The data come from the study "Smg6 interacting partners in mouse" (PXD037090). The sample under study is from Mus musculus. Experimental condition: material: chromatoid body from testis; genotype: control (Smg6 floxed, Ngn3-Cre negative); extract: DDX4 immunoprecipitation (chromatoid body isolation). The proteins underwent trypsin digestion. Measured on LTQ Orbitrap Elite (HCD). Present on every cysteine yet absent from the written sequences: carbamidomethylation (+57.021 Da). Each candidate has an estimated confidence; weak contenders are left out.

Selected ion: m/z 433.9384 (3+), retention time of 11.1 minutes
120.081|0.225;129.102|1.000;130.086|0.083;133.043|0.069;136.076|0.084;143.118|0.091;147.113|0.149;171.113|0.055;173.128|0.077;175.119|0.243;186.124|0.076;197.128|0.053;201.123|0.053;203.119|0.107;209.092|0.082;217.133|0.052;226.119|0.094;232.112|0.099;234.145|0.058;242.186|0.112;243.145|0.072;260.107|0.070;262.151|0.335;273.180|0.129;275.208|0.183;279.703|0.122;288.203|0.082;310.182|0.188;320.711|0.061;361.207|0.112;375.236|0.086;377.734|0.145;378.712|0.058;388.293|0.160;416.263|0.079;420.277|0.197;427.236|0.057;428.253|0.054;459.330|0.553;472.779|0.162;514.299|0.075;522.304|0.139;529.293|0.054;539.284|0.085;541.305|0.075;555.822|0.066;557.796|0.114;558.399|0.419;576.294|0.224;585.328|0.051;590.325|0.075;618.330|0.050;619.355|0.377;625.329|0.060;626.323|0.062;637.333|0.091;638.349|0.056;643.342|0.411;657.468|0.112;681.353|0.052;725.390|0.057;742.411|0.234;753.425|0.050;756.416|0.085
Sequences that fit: {"NKLTGEVVALKK": "99%"}
Chemical formula: C58H106N16O17; Calculated monoisotopic mass: 1298.7922 Da; Error: +0.9 ppm; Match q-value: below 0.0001; Source protein: Cyclin-dependent kinase 2 (Cdk2, P97377); Observed mass: 1298.793 Da; Residues whose order the peaks leave open: N1-K2, L3-G5
Ion assignments: y1-H2O 129.102 | y1-NH3 130.086 | y1 147.113 | b2-NH3 226.119 | b2 243.145 | y2 275.208 | y5++ 279.703 | y3 388.293 | y4 459.330 | b5 514.299 | y5 558.399 | b6-H2O 625.329 | b6 643.342 | y6 657.468 | b7-NH3 725.390 | b7 742.411